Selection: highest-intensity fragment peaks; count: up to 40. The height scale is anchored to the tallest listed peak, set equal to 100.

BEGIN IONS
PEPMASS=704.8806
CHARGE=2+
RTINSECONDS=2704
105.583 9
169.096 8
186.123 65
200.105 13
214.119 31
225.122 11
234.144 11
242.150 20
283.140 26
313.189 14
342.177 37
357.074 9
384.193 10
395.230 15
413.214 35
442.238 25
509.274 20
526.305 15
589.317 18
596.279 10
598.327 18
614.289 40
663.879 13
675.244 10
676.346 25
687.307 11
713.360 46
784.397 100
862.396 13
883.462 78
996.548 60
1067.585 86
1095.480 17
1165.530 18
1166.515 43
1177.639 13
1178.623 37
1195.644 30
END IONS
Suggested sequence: NVQALVAVGDHASK
Estimated confidence: confident, 99%
Modified residues: none; Molecular formula: C60H101N19O20; Error: -0.3 ppm; Share of listed intensity explained: 74%; From protein: Aspartate--tRNA ligase, cytoplasmic (DARS1, P14868); Location: 86-99; Protein's organism: Homo sapiens; Precursor neutral mass: 1407.747 Da; Termini: one end was not made by the enzyme; Order taken from the database: N1-V2, G9-D10, H11-A12, S13-K14
Marked peaks: a2+ 186.12 | QA internal 200.11 | b2+ 214.12 | y2+ 234.14 | QAL internal 313.19 | b3+ 342.18 | b4+ 413.21 | y4+ 442.24 | b5-NH3+ 509.27 | y12-H2O++ 589.32 | y6-H2O+ 596.28 | y12++ 598.33 | y6+ 614.29 | y7+ 713.36 | y8+ 784.40 | y9+ 883.46 | y10+ 996.55 | y11+ 1067.59 | y12-H2O+ 1177.64 | y12-NH3+ 1178.62 | y12+ 1195.64

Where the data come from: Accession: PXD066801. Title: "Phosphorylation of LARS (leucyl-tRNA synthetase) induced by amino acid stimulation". organism=Homo sapiens. Conditions of this sample: strain: HEK293T; material: cells; genotype: overexpression of FLAG-tagged LARS; extract: anti-FLAG affinity purification, in-gel digest of LARS band. Digestion: trypsin. Data acquired on Orbitrap Eclipse.